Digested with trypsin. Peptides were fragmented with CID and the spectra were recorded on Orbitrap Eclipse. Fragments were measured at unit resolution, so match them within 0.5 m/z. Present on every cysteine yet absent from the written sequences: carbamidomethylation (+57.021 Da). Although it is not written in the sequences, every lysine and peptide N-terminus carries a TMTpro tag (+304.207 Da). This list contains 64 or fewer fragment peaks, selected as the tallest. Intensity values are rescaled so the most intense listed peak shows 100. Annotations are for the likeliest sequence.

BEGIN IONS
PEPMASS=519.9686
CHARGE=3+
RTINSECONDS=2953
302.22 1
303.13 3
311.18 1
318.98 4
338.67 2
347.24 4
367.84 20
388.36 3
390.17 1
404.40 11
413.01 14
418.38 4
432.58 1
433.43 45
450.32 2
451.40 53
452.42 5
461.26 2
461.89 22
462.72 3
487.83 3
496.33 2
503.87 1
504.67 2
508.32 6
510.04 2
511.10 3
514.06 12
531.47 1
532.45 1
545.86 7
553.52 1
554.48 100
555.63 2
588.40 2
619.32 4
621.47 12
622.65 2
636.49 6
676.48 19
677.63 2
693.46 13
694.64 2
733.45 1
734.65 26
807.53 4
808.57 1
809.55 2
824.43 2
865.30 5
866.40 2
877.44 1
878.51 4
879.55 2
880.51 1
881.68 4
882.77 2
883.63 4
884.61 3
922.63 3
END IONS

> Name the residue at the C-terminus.
Lysine, i.e. K.

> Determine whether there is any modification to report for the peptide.
The answer is no.

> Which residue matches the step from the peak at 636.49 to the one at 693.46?
Between the peaks lies a gap of 56.97, matching glycine (G), for which the residue mass is 57.02.

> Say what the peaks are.
347.24 -> y4++ | 367.84 -> b5++ | 413.01 -> y5++ | 433.43 -> b6++ or y1-H2O | 451.40 -> y1 | 452.42 -> y1 isotope | 461.89 -> b7++ | 514.06 -> prec-H2O+++ | 554.48 -> b9++ | 621.47 -> b4 | 622.65 -> b4 isotope | 636.49 -> y3 | 676.48 -> y4-NH3 | 677.63 -> y4-NH3 isotope | 693.46 -> y4 | 694.64 -> y4 isotope | 734.65 -> b5 | 807.53 -> y5-NH3 | 808.57 -> y5-NH3 isotope | 922.63 -> b7

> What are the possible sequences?
SASAIMGNAK [high]

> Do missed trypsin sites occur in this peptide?
The peptide contains none.

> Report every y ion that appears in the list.
y1, y3, y4 and y5.

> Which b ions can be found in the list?
b4, b5, b7 and b9.

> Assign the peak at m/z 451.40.
The ion y1 gives the peak at m/z 451.40; it corresponds to the last residue (K), charge 1+.